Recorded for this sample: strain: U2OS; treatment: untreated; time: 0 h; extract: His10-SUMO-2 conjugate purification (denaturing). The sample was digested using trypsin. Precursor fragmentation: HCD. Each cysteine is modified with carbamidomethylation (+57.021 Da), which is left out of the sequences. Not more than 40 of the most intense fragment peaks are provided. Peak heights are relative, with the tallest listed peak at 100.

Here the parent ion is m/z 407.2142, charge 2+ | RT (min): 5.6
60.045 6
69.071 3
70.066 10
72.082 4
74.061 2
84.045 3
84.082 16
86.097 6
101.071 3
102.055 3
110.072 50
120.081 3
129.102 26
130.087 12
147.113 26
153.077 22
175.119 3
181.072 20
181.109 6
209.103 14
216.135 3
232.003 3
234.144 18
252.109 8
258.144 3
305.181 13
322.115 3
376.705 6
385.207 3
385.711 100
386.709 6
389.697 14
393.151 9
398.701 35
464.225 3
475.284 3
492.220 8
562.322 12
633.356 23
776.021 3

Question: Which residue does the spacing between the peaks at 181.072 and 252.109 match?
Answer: Difference 71.037, in line with alanine (A) (residue mass 71.037).

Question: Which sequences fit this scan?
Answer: [Carbamyl]-HASAVASK [99%]

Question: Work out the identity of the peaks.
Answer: 60.045 imm. S, 72.082 imm. V, 84.082 imm. K-NH3, 110.072 imm. H, 129.102 y1-H2O+, 130.087 y1-NH3+, 147.113 y1+, 153.077 a1+, 181.072 b1+, 216.135 y2-H2O+, 234.144 y2+, 252.109 b2+, 258.144 int SAV, 305.181 y3+, 398.701 p-NH3++, 475.284 y5+, 562.322 y6+, 633.356 y7+